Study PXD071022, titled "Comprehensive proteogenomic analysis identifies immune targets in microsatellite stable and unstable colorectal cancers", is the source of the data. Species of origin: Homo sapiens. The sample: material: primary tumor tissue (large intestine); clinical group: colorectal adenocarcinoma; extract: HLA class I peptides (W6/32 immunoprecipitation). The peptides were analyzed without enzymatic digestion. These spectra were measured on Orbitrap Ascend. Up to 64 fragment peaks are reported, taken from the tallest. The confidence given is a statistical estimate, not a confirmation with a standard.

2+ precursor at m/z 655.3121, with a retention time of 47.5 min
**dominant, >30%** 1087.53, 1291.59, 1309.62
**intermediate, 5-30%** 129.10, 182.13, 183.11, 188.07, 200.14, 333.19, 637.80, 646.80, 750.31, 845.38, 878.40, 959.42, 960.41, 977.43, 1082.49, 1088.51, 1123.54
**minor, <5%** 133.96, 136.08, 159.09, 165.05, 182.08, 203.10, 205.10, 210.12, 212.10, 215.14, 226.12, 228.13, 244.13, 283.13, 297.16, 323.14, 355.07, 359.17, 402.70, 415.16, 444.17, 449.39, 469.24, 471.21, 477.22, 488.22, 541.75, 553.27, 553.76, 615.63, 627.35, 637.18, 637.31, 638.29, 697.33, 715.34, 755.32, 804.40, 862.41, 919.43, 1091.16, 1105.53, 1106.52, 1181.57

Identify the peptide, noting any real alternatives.
QVYDREADKW, probability 0.99

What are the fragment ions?
136.08: immonium Y, 159.09: immonium W, 200.14: a2, 205.10: y1, 210.12: b2-H2O, 228.13: b2, 244.13: internal DK, 333.19: y2, 402.70: y6 2+, 488.22: b4-H2O, 541.75: y8 2+, 553.27: b9 2+, 646.80: precursor-NH3 2+, 804.40: y6, 845.38: b7-NH3, 862.41: b7, 919.43: y7, 959.42: b8-H2O, 960.41: b8-NH3, 977.43: b8, 1082.49: y8, 1087.53: b9-H2O, 1088.51: b9-NH3, 1105.53: b9, 1181.57: y9, 1309.62: precursor

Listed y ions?
y1, y2, y6, y7, y8 and y9.

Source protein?
Kelch-like protein 36 (KLHL36, Q8N4N3), residues 566 to 575.

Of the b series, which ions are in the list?
b2, b7, b8 and b9.